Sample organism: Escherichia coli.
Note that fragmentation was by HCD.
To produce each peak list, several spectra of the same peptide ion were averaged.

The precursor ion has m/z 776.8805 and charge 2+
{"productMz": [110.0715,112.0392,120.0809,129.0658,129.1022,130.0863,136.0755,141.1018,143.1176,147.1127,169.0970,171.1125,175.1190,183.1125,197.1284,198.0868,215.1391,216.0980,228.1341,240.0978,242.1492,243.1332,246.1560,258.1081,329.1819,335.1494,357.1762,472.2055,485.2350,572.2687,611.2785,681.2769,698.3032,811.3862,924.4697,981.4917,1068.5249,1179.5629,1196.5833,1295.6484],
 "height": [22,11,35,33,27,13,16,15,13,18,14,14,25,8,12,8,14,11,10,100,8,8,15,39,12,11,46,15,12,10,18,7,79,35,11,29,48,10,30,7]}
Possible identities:
1) (+42.01)-SQVQSGILPEHC(+57.02)R	99%
Formula: C64H105N21O22S
Intensity explained: 72%
Protein: Dye-decolorizing peroxidase YfeX (yfeX, P76536)
Position in protein: 2-14
Organism: Escherichia coli
Fragment ions: 110.0715 = imm(H), 143.1176 = int. GI-28, 171.1125 = int. GI, 175.1190 = y1, 198.0868 = int. QS-18, 216.0980 = int. QS, 228.1341 = int. QV, 240.0978 = b2-18, 258.1081 = b2, 329.1819 = a3, 335.1494 = y2, 357.1762 = b3, 472.2055 = y3, 485.2350 = b4, 572.2687 = b5, 611.2785 = b6-18, 681.2769 = y5-17, 698.3032 = y5, 811.3862 = y6, 924.4697 = y7, 981.4917 = y8, 1068.5249 = y9, 1179.5629 = y10-17, 1196.5833 = y10, 1295.6484 = y11